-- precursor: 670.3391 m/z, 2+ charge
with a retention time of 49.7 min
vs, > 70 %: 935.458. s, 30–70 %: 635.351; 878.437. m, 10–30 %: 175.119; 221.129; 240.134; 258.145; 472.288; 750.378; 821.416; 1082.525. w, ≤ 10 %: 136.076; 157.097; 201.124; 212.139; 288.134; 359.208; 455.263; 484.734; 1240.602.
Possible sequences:
  VGTFGGADYPTVR [confident]
Theoretical neutral mass: 1338.6568 Da
Share of listed intensity explained: 90%
Cleavages seen: 10 of 12
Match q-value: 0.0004
Annotation: 136.08: imm Y, 157.10: b2, 175.12: y1, 201.12: int(TV), 240.13: b3-H2O, 258.15: b3, 455.26: y4-NH3, 472.29: y4, 635.35: y5, 750.38: y6, 821.42: y7, 878.44: y8, 935.46: y9, 1082.53: y10, 1240.60: y12

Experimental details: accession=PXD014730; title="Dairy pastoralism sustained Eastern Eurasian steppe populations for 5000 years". Conditions of this sample: organism: Homo sapiens (ancient); material: dental calculus; extract: demineralized, SP3 protein extraction. Protein digestion was performed with trypsin. Instrument: Q Exactive.